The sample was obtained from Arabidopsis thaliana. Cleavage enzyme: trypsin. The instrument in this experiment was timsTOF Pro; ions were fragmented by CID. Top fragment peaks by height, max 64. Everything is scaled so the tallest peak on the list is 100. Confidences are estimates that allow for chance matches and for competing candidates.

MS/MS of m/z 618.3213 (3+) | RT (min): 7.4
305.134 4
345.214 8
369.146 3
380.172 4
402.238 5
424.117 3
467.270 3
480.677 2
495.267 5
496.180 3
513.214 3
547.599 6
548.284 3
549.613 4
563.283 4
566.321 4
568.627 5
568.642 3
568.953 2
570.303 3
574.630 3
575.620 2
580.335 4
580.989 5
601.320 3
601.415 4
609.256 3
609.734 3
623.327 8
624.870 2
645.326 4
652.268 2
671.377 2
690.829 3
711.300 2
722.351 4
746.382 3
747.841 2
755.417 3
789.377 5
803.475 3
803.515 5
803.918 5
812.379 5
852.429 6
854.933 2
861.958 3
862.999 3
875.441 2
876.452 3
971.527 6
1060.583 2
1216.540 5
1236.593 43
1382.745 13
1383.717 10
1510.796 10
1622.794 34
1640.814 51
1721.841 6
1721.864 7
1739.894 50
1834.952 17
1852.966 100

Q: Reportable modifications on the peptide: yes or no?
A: No, none.

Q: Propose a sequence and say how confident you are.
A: IVEEHNAAGESDKKPTK
Match probability: 99%
Other possibilities: none

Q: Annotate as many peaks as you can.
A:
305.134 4 unknown
345.214 8 y3
369.146 3 unknown
380.172 4 unknown
402.238 5 y7^2+
424.117 3 unknown
467.270 3 unknown
480.677 2 unknown
495.267 5 y9^2+
496.180 3 unknown
513.214 3 unknown
547.599 6 unknown
548.284 3 unknown
549.613 4 unknown
563.283 4 unknown
566.321 4 unknown
568.627 5 unknown
568.642 3 unknown
568.953 2 unknown
570.303 3 unknown
574.630 3 unknown
575.620 2 unknown
580.335 4 unknown
580.989 5 unknown
601.320 3 unknown
601.415 4 y5
609.256 3 unknown
609.734 3 unknown
623.327 8 y12^2+
624.870 2 unknown
645.326 4 unknown
652.268 2 unknown
671.377 2 unknown
690.829 3 b13^2+
711.300 2 unknown
722.351 4 b6
746.382 3 unknown
747.841 2 unknown
755.417 3 unknown
789.377 5 unknown
803.475 3 y7
803.515 5 unknown
803.918 5 unknown
812.379 5 y15-NH3^2+
852.429 6 unknown
854.933 2 unknown
861.958 3 unknown
862.999 3 unknown
875.441 2 unknown
876.452 3 unknown
971.527 6 y9-H2O
1060.583 2 y10
1216.540 5 unknown
1236.593 43 unknown
1382.745 13 unknown
1383.717 10 unknown
1510.796 10 unknown
1622.794 34 y15-H2O
1640.814 51 y15
1721.841 6 y16-H2O
1721.864 7 unknown
1739.894 50 y16
1834.952 17 unknown
1852.966 100 precursor